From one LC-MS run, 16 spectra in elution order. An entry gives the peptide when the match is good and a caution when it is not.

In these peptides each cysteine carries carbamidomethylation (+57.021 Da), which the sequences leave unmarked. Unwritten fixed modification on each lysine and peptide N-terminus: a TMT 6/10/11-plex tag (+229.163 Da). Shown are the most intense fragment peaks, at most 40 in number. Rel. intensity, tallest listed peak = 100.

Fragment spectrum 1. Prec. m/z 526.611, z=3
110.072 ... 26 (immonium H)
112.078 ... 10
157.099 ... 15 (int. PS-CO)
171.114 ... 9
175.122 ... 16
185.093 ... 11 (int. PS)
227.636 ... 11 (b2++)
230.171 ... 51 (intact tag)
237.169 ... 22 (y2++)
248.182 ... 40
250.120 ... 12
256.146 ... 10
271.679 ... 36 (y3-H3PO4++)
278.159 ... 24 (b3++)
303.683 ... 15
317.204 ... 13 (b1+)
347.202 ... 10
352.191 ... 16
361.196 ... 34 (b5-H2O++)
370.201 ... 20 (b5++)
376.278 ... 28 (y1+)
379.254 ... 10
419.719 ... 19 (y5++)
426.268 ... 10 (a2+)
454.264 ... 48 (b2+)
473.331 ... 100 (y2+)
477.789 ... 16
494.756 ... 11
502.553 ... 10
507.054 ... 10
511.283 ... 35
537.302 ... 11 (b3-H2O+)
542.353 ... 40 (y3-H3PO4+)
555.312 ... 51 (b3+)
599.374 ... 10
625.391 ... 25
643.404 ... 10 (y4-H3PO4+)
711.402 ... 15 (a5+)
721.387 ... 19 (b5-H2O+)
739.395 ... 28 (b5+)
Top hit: SHTPSPTS[Phospho]PK isolated at M+1
Confidence: 95%

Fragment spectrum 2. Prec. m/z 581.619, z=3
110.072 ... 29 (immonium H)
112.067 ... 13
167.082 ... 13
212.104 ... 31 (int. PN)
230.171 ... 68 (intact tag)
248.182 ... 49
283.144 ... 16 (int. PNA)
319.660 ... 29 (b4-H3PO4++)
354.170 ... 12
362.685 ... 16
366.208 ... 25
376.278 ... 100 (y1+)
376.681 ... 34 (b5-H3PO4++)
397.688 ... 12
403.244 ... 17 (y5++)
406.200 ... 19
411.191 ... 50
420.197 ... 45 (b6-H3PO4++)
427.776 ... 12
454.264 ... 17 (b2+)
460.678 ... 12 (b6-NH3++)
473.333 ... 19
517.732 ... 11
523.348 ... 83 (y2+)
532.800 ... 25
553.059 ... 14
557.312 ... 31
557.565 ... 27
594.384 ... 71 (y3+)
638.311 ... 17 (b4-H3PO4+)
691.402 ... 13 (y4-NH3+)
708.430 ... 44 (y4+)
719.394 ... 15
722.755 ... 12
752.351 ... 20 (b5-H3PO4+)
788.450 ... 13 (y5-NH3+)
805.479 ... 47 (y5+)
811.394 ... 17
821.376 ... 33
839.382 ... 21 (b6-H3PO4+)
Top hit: SHS[Phospho]DNSPNAFK isolated at M+1
Confidence: 90%
Other possibilities: S[Phospho]HSDNSPNAFK isolated at M+1 - 10%
The peaks do not settle the modification site.

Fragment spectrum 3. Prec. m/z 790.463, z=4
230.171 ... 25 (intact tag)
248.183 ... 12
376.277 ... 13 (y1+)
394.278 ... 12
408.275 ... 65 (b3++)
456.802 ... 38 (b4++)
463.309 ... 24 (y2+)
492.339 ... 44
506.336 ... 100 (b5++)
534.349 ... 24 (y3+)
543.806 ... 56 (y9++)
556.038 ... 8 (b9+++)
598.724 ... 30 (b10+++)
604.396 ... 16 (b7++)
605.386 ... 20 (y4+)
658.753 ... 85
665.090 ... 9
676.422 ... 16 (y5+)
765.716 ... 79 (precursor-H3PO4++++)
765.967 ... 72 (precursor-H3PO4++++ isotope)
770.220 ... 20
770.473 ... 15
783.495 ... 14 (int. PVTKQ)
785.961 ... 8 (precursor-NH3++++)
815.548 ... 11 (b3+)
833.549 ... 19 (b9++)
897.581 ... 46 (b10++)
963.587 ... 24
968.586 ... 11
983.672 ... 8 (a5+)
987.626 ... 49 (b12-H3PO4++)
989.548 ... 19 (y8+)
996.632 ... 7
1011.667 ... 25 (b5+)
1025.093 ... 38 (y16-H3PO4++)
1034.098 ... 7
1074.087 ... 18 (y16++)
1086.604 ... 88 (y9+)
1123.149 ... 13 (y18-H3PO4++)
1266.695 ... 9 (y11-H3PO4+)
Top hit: KVEPVPVTKQPT[Phospho]PPSEAAASK isolated at M+1
Confidence: 99%

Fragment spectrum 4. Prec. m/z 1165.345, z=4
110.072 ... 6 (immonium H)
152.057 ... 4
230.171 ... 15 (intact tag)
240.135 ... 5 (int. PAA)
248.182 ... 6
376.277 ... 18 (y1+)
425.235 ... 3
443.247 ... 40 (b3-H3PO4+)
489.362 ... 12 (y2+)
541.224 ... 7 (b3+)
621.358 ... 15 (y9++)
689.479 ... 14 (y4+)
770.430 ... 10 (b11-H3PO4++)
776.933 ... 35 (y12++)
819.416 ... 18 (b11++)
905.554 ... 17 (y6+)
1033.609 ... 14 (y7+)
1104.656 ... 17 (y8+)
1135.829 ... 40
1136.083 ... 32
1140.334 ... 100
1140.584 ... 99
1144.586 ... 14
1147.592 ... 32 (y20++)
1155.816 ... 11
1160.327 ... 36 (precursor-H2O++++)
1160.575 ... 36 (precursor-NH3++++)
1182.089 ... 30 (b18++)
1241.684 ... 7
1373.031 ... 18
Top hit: GSS[Phospho]PQNTTTPKPSVEGQQPAAAAACEPVDHAQSESILK isolated at M+2
Confidence: 65%
Other possibilities: GS[Phospho]SPQNTTTPKPSVEGQQPAAAAACEPVDHAQSESILK isolated at M+2 - 20%
The peaks do not settle the modification site.

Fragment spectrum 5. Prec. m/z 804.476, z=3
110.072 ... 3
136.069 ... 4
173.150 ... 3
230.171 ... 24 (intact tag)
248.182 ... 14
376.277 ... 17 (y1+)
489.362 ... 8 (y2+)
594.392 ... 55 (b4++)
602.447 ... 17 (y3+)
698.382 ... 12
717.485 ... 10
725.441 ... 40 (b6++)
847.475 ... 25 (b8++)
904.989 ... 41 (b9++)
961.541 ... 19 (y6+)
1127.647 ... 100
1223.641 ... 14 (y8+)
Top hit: KKQDFDEDDILK isolated at M+1
Confidence: 99%

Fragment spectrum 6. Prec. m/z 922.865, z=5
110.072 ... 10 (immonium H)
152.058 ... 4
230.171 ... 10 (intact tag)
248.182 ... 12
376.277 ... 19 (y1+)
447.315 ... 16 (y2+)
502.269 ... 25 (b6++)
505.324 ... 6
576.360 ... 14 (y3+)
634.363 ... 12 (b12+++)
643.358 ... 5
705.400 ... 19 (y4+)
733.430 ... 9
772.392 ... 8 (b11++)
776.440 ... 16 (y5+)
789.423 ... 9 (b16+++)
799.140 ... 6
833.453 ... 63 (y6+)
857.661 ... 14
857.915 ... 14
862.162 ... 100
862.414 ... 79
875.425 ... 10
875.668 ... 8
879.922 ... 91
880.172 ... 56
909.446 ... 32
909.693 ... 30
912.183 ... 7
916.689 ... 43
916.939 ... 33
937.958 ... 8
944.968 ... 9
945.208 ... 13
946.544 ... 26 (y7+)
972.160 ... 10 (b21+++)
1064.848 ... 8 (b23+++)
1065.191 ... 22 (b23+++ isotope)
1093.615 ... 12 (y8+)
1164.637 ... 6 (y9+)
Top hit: DRVHHEPQLSDKVHNDAQSFDYDHDAFLGAEEAK isolated at M+2
Confidence: 75%
Other possibilities: DRVHHEPQLSDKVHN[Deamidated]DAQSFDYDHDAFLGAEEAK isolated at M+1 - 10%
A deamidated peptide is hard to tell from a heavier isotope of the unmodified one.

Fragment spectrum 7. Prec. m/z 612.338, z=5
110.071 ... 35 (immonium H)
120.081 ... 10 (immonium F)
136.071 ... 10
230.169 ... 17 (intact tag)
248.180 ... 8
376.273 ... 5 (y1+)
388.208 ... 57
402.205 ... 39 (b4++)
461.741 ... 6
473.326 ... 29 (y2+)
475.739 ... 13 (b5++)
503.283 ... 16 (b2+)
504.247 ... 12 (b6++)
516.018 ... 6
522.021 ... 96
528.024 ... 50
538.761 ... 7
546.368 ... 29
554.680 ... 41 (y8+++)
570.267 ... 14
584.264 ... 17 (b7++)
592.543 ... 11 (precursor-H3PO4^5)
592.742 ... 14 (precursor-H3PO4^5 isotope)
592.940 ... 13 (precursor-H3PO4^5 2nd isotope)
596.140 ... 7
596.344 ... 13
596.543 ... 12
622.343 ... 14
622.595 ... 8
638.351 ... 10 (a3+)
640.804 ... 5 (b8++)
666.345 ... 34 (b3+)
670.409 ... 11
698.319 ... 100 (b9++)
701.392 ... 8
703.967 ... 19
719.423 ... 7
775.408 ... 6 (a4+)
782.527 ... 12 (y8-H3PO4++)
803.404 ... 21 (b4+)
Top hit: LCYHFGCLDPPLKKS[Phospho]PK isolated at M+1
Confidence: 99%

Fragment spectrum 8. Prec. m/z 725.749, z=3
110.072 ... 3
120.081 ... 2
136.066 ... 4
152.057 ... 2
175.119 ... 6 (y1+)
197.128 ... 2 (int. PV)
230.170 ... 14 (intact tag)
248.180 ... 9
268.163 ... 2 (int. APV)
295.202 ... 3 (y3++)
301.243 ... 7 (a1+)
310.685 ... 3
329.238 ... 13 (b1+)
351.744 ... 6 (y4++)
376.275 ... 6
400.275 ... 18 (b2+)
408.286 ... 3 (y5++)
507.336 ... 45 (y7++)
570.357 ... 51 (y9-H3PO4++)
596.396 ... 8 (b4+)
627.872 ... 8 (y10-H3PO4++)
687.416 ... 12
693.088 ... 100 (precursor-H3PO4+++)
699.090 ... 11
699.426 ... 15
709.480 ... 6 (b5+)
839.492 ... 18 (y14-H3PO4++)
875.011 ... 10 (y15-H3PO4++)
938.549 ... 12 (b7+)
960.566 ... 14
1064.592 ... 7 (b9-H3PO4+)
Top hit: VAPVINN[Deamidated]GS[Phospho]PTILGKR
Confidence: 90%

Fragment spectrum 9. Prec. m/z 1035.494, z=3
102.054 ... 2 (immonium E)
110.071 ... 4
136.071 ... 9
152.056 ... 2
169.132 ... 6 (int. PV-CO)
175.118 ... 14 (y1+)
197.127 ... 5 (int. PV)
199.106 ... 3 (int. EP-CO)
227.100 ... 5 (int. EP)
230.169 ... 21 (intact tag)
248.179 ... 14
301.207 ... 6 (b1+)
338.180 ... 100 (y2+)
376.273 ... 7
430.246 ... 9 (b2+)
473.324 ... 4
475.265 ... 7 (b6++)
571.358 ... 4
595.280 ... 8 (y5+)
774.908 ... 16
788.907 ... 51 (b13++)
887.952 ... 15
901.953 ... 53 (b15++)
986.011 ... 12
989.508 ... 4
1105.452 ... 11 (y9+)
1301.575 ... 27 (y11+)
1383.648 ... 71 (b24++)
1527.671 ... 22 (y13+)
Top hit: AELSYRGPVSGTEPEPVYSMEAADYR isolated at M+1
Confidence: 90%

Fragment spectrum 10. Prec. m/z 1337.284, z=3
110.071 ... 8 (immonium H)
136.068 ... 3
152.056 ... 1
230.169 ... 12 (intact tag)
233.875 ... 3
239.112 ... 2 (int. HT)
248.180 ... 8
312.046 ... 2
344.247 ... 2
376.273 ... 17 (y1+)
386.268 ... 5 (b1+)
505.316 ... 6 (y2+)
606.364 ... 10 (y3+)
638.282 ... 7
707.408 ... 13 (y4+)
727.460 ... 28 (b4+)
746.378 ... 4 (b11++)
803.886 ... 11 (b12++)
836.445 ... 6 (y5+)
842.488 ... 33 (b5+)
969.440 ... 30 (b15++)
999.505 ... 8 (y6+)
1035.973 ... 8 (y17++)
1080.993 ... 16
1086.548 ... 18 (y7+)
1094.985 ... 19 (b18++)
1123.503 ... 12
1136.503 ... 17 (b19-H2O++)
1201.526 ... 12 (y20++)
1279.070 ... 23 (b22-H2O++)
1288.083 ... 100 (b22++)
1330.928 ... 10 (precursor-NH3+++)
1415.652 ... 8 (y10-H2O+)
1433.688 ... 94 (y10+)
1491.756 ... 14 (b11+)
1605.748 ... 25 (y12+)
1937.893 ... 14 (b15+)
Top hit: RLLDDISNGYDDSEDGGHTLGDPSYSYETTEK isolated at M+2
Confidence: 99%

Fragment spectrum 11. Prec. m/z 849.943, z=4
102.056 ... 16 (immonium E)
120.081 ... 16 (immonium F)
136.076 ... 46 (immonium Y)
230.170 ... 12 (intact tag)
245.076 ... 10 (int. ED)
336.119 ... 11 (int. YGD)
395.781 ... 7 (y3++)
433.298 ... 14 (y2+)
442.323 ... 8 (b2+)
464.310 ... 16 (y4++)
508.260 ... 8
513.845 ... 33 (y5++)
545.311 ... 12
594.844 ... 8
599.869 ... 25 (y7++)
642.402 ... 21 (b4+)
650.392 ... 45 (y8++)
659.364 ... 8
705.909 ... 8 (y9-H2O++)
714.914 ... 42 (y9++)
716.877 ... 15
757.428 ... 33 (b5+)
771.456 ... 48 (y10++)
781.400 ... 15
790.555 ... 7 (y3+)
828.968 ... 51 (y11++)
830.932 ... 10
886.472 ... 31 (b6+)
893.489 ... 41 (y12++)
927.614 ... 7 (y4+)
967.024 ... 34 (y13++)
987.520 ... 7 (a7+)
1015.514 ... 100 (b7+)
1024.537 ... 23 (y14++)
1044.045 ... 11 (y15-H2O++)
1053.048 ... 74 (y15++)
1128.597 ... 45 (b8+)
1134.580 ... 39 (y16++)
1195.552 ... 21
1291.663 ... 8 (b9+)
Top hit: VLAEDEELYGDFEDLETGDVHKGK isolated at M+1
Confidence: 99%

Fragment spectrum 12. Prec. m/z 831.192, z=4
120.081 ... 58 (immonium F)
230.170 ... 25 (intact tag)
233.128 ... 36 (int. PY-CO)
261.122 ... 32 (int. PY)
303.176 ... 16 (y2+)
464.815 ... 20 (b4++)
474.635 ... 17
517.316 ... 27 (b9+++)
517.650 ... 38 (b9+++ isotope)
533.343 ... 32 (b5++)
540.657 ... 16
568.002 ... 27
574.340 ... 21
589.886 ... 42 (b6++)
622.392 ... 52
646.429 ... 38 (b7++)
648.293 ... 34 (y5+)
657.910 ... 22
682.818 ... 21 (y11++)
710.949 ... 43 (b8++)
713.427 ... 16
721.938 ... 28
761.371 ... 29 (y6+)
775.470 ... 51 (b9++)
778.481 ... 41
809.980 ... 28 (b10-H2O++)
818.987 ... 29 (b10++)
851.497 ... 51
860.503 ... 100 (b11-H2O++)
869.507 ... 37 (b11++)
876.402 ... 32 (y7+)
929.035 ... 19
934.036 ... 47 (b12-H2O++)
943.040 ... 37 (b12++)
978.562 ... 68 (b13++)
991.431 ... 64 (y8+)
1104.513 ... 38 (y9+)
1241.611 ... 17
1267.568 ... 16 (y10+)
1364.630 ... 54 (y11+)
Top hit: IIKDHLLEESTFAPYIDDLSEEQR isolated at M+2
Confidence: 99%

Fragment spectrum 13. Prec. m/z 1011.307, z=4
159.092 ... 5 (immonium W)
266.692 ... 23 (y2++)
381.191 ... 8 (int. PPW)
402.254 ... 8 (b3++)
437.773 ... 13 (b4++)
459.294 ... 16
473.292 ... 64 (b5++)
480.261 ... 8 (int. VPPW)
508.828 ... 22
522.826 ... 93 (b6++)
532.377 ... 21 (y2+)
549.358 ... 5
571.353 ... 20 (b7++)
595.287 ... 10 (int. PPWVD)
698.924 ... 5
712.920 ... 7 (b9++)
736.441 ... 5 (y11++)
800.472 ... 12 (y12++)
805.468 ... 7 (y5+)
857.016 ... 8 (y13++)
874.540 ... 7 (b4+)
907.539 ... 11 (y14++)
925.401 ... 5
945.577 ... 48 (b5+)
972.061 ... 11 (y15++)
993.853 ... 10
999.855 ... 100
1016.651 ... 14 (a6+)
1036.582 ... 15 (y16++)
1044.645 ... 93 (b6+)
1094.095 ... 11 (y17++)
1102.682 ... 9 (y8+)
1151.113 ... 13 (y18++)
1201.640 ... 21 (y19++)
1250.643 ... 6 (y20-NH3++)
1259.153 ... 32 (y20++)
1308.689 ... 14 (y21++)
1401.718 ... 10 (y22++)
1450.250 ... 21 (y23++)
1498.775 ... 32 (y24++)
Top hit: KSEAAVPPWVDTNDEETIQQQILALSADKR isolated at M+2
Confidence: 99%

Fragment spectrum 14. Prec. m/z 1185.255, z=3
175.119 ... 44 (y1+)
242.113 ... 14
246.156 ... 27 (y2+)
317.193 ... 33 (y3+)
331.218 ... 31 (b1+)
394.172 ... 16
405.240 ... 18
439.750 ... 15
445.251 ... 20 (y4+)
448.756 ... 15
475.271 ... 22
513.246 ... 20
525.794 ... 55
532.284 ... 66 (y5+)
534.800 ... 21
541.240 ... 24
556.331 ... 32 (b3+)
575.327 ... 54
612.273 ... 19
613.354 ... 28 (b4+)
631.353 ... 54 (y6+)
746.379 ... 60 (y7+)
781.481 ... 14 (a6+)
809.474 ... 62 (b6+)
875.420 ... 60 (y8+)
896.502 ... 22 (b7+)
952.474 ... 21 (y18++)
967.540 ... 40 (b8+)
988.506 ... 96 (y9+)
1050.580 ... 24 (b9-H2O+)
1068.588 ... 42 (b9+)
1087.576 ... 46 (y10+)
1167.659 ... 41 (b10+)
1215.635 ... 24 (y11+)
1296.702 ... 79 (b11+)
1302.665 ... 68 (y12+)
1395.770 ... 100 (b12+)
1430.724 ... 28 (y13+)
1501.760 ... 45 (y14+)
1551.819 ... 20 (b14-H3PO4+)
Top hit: TPQGPVSATVEVSS[Phospho]PTGFAQSQVLEDVSQAAR isolated at M+1
Confidence: 85%
Other possibilities: TPQGPVSATVEVS[Phospho]SPTGFAQSQVLEDVSQAAR isolated at M+1 - 10%
The peaks do not settle the modification site.

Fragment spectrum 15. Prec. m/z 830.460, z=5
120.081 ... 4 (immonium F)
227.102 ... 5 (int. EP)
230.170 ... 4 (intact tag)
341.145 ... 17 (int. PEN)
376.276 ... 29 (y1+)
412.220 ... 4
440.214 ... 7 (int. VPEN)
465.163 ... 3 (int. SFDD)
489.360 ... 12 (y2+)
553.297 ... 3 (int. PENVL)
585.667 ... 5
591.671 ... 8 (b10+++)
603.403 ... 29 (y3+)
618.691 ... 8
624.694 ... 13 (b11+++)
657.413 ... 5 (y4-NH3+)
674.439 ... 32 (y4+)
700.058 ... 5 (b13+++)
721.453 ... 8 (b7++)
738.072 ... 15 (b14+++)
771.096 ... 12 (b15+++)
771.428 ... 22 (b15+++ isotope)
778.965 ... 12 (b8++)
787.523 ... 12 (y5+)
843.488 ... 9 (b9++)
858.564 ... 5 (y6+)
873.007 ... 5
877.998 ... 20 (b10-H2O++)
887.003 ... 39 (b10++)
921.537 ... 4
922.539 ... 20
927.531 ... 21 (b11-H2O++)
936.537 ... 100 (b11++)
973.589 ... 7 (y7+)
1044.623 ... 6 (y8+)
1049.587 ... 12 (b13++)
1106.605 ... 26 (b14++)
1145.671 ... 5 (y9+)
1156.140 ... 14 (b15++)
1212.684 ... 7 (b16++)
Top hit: KKEPVGDDESVPENVLSFDDLTADALANLK isolated at M+2
Confidence: 99%

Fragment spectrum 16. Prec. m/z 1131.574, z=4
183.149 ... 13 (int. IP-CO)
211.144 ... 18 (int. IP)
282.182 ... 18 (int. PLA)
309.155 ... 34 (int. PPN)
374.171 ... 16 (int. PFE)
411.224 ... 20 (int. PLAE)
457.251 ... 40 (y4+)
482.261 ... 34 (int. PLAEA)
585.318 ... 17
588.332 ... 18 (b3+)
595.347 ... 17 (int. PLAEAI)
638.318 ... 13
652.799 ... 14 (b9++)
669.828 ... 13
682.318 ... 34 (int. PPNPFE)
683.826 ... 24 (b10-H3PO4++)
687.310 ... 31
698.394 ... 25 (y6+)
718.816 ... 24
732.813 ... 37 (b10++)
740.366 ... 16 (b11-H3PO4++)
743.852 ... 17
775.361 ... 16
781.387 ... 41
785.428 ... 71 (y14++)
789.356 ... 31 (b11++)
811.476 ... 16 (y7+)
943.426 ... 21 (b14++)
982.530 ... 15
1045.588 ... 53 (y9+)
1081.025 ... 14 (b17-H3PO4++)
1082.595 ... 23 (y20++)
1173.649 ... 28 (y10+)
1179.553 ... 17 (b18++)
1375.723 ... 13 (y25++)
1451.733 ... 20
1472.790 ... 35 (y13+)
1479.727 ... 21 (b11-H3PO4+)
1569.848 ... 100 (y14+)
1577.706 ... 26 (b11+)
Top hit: RSDSMT[Phospho]FLGCIPPNPFEVPLAEAIPLADQPHLLQPNAR isolated at M+2
Confidence: 45%
Other possibilities: RSDS[Phospho]MTFLGCIPPNPFEVPLAEAIPLADQPHLLQPNAR isolated at M+2 - 40%
The peaks do not settle the modification site.

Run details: The sample derives from Homo sapiens. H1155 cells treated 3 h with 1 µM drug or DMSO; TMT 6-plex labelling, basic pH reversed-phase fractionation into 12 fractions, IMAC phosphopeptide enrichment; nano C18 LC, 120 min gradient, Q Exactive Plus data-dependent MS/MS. Sample details: strain: NCI-H1155; material: cells; health: lung cancer cell line; dose: 1 µM; time: 3 h; extract: IMAC phosphopeptide enrichment; tmt channels: DMSO vehicle, foretinib, cabozantinib (duplicates each). Proteins were digested with trypsin.